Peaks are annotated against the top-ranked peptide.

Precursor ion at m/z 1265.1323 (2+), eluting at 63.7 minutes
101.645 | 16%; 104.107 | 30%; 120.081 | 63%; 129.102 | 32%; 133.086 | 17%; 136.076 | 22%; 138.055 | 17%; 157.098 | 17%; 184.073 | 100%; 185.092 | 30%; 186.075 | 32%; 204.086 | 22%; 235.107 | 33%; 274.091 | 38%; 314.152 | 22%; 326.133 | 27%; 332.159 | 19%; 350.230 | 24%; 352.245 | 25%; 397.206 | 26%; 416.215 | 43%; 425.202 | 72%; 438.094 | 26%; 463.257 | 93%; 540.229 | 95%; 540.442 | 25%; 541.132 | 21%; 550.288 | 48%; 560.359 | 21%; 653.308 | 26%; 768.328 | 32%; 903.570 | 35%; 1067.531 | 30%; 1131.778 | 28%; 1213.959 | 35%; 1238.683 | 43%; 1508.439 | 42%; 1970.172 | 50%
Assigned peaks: 120.081 -> imm(F), 326.133 -> b(3), 332.159 -> internal PSF, 397.206 -> a(4), 425.202 -> b(4), 463.257 -> y(4), 540.229 -> b(5), 550.288 -> y(5), 653.308 -> b(6), 768.328 -> b(7), 1238.683 -> y(11)
Best candidate: [-17.0265]-QDVVDLDFFTQEPLHLVSPSFL
Confidence: 90%
PTMs: cyclisation to pyroglutamate on the N-terminus | Molecular formula: C119H173N25O36 | Monoisotopic mass: 2528.2475 Da | Error: +1.0 ppm | Share of listed intensity explained: 40% | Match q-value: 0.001 | Protein: Heparanase (HPSE, Q9Y251) | Residues: 36-57 | Measured neutral mass: 2528.250 Da | Residues whose order the peaks leave open: Q1-V3, F8-Q11, E12-V17, P19-L22

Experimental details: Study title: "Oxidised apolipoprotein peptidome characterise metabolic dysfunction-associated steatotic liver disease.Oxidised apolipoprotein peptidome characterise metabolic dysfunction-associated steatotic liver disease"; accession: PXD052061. Sample source (organism): Homo sapiens. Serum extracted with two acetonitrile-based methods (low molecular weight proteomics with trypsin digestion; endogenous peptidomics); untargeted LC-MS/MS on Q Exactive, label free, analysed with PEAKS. Experimental condition: material: serum. Measurement was carried out with no protease digestion. Instrument | Q Exactive.